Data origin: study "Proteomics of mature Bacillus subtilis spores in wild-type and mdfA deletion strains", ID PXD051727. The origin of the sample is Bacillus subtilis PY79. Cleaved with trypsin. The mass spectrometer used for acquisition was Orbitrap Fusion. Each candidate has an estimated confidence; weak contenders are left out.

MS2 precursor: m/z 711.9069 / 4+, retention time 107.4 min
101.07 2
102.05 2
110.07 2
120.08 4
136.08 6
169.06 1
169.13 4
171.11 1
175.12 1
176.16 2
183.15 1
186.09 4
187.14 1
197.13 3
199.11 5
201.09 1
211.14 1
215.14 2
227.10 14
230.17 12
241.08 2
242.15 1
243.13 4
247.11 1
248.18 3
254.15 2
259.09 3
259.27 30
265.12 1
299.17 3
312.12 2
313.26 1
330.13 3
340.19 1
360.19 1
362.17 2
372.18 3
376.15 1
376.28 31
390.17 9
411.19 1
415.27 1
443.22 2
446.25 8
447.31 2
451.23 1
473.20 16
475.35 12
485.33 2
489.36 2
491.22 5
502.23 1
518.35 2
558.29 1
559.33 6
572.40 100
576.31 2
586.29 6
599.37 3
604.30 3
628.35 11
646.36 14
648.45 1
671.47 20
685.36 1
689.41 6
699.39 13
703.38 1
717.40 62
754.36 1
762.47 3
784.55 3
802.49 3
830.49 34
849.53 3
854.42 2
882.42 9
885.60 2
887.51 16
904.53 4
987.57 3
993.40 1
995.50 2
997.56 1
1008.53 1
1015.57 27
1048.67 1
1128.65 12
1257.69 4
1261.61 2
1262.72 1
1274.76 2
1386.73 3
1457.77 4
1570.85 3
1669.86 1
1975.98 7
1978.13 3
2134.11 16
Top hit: [TMT6plex]-TDISAIGQLEEALPEYTIVPVK[TMT6plex]
ID confidence: 0.99
Lower-ranked matches: none close
Modifications: a TMT 6/10/11-plex tag on the N-terminus and a TMT 6/10/11-plex tag on K22; Molecular formula: C124[13C]8H216N26[15N]2O40; Source protein: Uncharacterized protein YkgA (ykgA, O34497); Observed mass: 2843.598 Da; Order not shown by the fragments: T1-D2, P14-E15
Ions assigned:
- y1 +K[TMT6plex], 376.28
- y2 +V, 475.35
- y3 +P, 572.40
- y4 +V, 671.47
- y5 +I, 784.55
- y6 +T, 885.60
- y7 +Y, 1048.67
- y9 +PE, 1274.76
- b2 +[TMT6plex]-TD, 446.25
- b3 +I, 559.33
- b4 +S, 646.36
- b5 +A, 717.40
- b6 +I, 830.49
- b7 +G, 887.51
- b8 +Q, 1015.57
- b9 +L, 1128.65
- b10 +E, 1257.69
- b11 +E, 1386.73
- b12 +A, 1457.77
- b13 +L, 1570.85
- b4-18, 628.35
- b5-18, 699.39
- b8-18, 997.56
- a5, 689.41
- a6, 802.49
- a8, 987.57
- int. VP-28, 169.13
- int. IG, 171.11
- int. LP-28, 183.15
- int. GQ, 186.09
- int. TI-28, 187.14
- int. VP, 197.13
- int. PE-28, 199.11
- int. EA, 201.09
- int. LP, 211.14
- int. TI, 215.14
- int. PE, 227.10
- int. EE-18, 241.08
- int. QL, 242.15
- int. LE, 243.13
- int. YT-18, 247.11
- int. EE, 259.09
- int. YT, 265.12
- int. IGQ, 299.17
- int. EEA-18, 312.12
- int. EEA, 330.13
- int. LPE, 340.19
- int. LEE, 372.18
- int. PEY, 390.17
- int. LEEA, 443.22
- int. PEYT, 491.22
- int. PEYTI, 604.30
- imm. Q, 101.07
- imm. E, 102.05
- imm. Y, 136.08
- cleaved tag, 230.17